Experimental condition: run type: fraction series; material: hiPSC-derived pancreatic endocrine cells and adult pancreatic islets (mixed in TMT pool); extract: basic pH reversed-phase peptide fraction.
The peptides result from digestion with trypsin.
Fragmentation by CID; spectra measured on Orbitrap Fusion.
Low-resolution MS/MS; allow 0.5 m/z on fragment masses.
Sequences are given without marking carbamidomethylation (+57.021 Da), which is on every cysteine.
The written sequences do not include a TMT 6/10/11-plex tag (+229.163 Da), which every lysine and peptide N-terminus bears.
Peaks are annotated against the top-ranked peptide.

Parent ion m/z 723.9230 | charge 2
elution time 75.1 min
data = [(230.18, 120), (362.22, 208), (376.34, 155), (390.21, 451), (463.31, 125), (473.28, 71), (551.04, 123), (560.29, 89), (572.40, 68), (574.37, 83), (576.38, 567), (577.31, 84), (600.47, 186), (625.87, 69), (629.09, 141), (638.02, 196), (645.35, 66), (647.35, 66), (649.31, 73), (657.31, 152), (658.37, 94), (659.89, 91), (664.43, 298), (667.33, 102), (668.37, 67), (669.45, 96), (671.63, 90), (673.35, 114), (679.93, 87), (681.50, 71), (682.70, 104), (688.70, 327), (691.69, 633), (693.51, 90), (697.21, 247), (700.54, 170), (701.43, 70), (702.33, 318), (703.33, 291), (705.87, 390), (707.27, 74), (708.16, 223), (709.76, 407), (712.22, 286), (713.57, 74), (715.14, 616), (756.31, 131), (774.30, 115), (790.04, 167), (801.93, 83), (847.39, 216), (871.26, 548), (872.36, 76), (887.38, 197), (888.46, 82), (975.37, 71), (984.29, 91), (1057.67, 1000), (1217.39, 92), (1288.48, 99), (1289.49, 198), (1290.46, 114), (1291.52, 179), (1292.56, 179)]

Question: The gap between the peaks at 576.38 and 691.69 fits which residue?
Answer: Subtraction gives 115.31, which matches the residue mass of aspartate (D) (115.03).

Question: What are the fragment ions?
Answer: 376.34 is y1, 463.31 is y2, 576.38 is y3, 691.69 is y4, 847.39 is y6, 1057.67 is y8, 390.21 is b1, 600.47 is b3, 657.31 is b4, 756.31 is b5, 871.26 is b6, 673.35 is y4-18, 362.22 is a1, 572.40 is a3, 715.14 is prec-18(2+), 577.31 is y3 M+1, 872.36 is b6 M+1

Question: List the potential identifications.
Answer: CPLGVDISK, probability 0.99